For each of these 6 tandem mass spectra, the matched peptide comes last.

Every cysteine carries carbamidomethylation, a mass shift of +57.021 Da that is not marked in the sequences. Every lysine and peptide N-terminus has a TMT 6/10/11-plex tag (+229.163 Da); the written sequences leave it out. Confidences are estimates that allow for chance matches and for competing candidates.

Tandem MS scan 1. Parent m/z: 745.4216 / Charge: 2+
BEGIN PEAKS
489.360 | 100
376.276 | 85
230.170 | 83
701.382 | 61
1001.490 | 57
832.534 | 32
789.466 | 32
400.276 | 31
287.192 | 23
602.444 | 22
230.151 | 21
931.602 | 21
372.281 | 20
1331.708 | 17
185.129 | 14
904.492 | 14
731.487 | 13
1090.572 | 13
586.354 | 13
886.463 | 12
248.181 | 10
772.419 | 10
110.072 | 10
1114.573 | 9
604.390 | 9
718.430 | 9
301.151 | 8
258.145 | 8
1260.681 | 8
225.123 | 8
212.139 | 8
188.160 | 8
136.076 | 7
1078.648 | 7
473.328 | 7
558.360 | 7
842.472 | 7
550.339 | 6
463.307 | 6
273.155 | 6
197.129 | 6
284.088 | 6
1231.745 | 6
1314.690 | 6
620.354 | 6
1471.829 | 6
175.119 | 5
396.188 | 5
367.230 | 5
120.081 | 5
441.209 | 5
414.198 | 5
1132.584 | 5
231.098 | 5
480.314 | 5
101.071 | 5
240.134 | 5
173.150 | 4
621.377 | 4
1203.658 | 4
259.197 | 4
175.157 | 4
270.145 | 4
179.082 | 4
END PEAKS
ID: GLWDANDIK [99%]
Mods: only the fixed ones
Cleavages seen: 8 of 8
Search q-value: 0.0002
Residues whose order the peaks leave open: none
Annotated peaks:
- 230.170: tag ion
- 259.197: a1
- 287.192: b1
- 372.281: a2
- 376.276: y1
- 400.276: b2
- 414.198: internal-ANDI
- 489.360: y2
- 558.360: a3
- 586.354: b3
- 604.390: y3
- 701.382: b4
- 718.430: y4
- 772.419: b5
- 789.466: y5
- 886.463: b6
- 904.492: y6
- 1001.490: b7
- 1090.572: y7
- 1114.573: b8
- 1203.658: y8

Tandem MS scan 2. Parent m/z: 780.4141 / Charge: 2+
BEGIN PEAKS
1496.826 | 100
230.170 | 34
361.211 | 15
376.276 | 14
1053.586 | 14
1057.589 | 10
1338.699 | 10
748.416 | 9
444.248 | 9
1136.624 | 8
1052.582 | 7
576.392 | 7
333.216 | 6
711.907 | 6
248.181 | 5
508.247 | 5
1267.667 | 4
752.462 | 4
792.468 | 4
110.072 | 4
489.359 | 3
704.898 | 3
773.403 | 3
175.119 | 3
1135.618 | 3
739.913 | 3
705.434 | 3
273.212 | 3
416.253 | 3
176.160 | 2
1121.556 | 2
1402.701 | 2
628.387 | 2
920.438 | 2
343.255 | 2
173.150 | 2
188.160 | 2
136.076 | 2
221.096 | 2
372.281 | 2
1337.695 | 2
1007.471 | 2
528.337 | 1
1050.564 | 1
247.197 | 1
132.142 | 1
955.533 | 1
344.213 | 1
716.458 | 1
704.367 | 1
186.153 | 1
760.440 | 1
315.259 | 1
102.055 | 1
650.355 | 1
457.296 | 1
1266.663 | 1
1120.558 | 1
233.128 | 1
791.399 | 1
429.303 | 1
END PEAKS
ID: MM(+15.99)PYSESLK [98%]
Mods: oxidation on M2
Cleavages seen: 8 of 8
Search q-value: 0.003
Protein: 2,3-bisphosphoglycerate-dependent phosphoglycerate mutase (gpmA, P65708)
Residues whose order the peaks leave open: none
Annotated peaks:
- 102.055: Imm-E
- 136.076: Imm-Y
- 230.170: tag ion
- 333.216: a1
- 344.213: y4-H2O(2+)
- 361.211: b1
- 376.276: y1
- 444.248: b2-CH4SO
- 489.359: y2
- 508.247: b2
- 576.392: y3
- 704.367: b4-CH4SO
- 705.434: y4
- 748.416: prec-CH4SO(2+)
- 791.399: b5-CH4SO
- 792.468: y5
- 920.438: b6-CH4SO
- 955.533: y6
- 1007.471: b7-CH4SO
- 1052.582: y7
- 1120.558: b8-CH4SO
- 1135.618: y8-CH4SO

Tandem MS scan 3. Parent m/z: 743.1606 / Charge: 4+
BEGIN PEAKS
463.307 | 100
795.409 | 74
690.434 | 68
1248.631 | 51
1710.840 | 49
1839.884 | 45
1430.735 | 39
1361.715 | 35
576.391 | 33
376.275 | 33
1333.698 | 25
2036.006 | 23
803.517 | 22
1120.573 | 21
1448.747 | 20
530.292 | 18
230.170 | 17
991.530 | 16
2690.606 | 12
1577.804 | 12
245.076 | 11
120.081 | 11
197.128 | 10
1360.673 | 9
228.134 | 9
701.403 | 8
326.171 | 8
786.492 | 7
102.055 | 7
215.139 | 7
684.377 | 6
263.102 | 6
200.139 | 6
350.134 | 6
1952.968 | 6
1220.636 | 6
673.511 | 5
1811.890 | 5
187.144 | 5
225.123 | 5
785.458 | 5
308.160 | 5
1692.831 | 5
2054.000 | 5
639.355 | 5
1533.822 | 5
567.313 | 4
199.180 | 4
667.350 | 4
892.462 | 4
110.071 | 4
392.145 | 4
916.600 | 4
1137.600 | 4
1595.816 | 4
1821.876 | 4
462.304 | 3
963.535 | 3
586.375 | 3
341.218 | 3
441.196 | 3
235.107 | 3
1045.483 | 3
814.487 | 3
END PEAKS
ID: YHHQPVEQLSFDELTLINLSK [99%]
Mods: only the fixed ones
Cleavages seen: 19 of 20
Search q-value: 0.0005
Protein: Response regulator SaeR (saeR, Q99VR7)
Residues whose order the peaks leave open: Y1-H2
Annotated peaks:
- 102.055: Imm-E
- 110.071: Imm-H
- 120.081: Imm-F
- 187.144: internal-LT-CO
- 197.128: internal-PV
- 200.139: internal-IN-CO
- 215.139: internal-LT
- 228.134: internal-IN
- 230.170: tag ion
- 235.107: internal-SF
- 245.076: internal-DE
- 263.102: internal-FD
- 308.160: internal-PVE-H2O
- 326.171: internal-PVE
- 341.218: internal-LIN
- 350.134: internal-SFD
- 376.275: y1
- 392.145: internal-FDE
- 463.307: y2
- 530.292: b2
- 567.313: internal-PVEQL
- 576.391: y3
- 639.355: a3
- 667.350: b3
- 690.434: y4
- 786.492: y5-NH3
- 795.409: b4
- 803.517: y5
- 892.462: b5
- 916.600: y6
- 963.535: a6
- 991.530: b6
- 1120.573: b7
- 1220.636: a8
- 1248.631: b8
- 1361.715: b9
- 1430.735: b10-H2O
- 1448.747: b10
- 1577.804: b11-H2O
- 1595.816: b11
- 1692.831: b12-H2O
- 1710.840: b12
- 1811.890: a13
- 1821.876: b13-H2O
- 1839.884: b13
- 1952.968: b14
- 2036.006: b15-H2O
- 2054.000: b15

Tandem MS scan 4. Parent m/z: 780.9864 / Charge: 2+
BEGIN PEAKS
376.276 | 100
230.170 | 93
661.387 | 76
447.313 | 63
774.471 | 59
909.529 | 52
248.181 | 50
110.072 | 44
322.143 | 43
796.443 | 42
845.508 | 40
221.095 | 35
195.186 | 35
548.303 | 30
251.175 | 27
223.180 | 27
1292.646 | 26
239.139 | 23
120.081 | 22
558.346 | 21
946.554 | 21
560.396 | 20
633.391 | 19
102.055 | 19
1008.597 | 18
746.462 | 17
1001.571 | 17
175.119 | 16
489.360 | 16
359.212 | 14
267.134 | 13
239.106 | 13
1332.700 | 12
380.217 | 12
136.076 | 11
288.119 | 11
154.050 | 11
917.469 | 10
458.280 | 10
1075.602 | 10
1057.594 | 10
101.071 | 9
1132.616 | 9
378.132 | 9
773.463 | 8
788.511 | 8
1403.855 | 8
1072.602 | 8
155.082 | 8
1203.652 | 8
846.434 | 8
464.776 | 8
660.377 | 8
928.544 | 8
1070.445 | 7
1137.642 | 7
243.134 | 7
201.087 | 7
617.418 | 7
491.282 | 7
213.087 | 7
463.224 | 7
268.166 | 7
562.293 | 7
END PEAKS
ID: EVTTIVEAIK [99%]
Mods: only the fixed ones
Cleavages seen: 7 of 9
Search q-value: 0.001
Protein: Aspartate aminotransferase (aspC, A0AAJ4YY60)
Residues whose order the peaks leave open: V6-E7
Annotated peaks:
- 102.055: Imm-E
- 230.170: tag ion
- 359.212: b1
- 376.276: y1
- 458.280: b2
- 489.360: y2
- 560.396: y3
- 660.377: b4
- 773.463: b5
- 788.511: y5
- 1001.571: b7
- 1072.602: b8

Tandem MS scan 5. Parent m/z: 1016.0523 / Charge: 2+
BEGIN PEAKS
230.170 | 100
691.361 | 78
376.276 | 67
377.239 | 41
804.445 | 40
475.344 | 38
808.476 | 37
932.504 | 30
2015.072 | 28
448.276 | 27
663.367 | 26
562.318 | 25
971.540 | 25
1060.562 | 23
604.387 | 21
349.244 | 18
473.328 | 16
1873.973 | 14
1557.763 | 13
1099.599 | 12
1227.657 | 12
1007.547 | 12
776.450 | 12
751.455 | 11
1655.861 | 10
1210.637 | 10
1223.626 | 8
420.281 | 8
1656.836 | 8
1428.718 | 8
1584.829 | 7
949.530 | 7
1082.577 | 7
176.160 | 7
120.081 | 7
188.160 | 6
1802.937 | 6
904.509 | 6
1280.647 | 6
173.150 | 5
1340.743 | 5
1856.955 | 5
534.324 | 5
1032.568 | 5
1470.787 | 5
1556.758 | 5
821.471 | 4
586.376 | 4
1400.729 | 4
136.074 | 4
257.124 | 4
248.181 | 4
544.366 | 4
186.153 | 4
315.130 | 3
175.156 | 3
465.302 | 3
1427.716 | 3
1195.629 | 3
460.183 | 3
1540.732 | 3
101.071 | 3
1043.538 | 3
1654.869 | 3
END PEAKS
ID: FANEIQQYGFEVK [99%]
Mods: only the fixed ones
Cleavages seen: 12 of 12
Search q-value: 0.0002
Protein: Putative dipeptidase SAV1751 (SAV1751, Q7A2R1)
Residues whose order the peaks leave open: none
Annotated peaks:
- 101.071: Imm-Q
- 120.081: Imm-F
- 136.074: Imm-Y
- 230.170: tag ion
- 257.124: internal-QQ
- 315.130: internal-ANE
- 349.244: a1
- 376.276: y1
- 377.239: b1
- 420.281: a2
- 448.276: b2
- 475.344: y2
- 534.324: a3
- 562.318: b3
- 586.376: y3-H2O
- 604.387: y3
- 663.367: a4
- 691.361: b4
- 751.455: y4
- 776.450: a5
- 804.445: b5
- 808.476: y5
- 904.509: a6
- 932.504: b6
- 971.540: y6
- 1007.547: prec-NH3(2+)
- 1032.568: a7
- 1043.538: b7-NH3
- 1060.562: b7
- 1082.577: y7-NH3
- 1099.599: y7
- 1195.629: a8
- 1210.637: y8-NH3
- 1223.626: b8
- 1227.657: y8
- 1280.647: b9
- 1340.743: y9
- 1427.716: b10
- 1556.758: b11
- 1654.869: y12

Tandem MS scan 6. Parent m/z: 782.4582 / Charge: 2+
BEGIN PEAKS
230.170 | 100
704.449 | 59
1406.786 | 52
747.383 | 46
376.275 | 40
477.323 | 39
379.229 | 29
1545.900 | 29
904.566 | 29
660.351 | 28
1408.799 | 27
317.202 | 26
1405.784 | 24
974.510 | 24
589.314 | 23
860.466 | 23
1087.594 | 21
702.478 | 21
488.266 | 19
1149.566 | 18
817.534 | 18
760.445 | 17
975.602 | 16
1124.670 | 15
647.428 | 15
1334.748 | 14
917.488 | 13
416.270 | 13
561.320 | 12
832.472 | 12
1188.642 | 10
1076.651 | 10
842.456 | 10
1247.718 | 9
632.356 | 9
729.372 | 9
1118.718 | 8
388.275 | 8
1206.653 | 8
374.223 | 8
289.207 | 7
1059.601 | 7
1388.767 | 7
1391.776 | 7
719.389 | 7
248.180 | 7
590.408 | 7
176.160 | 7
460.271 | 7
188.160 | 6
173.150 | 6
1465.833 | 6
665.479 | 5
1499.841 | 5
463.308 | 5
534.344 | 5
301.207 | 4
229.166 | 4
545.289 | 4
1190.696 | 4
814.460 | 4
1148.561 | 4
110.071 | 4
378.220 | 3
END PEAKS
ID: SGNTASIGGITK [99%]
Mods: only the fixed ones
Cleavages seen: 11 of 11
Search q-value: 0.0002
Protein: Superantigen-like protein (ACR79_13525, A0A0D6GBH7)
Residues whose order the peaks leave open: none
Annotated peaks:
- 230.170: tag ion
- 289.207: a1
- 317.202: b1
- 374.223: b2
- 376.275: y1
- 460.271: a3
- 477.323: y2
- 488.266: b3
- 561.320: a4
- 589.314: b4
- 590.408: y3
- 632.356: a5
- 647.428: y4
- 660.351: b5
- 704.449: y5
- 719.389: a6
- 729.372: b6-H2O
- 747.383: b6
- 817.534: y6
- 832.472: a7
- 842.456: b7-H2O
- 860.466: b7
- 904.566: y7
- 917.488: b8
- 974.510: b9
- 975.602: y8
- 1059.601: a10
- 1076.651: y9
- 1087.594: b10
- 1188.642: b11
- 1190.696: y10
- 1247.718: y11

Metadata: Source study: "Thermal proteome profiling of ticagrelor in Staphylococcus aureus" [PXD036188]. Taxon: Staphylococcus aureus. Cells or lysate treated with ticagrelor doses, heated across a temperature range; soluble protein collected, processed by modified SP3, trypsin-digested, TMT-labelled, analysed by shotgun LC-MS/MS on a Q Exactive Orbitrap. For digestion, trypsin was used. Acquired on Q Exactive.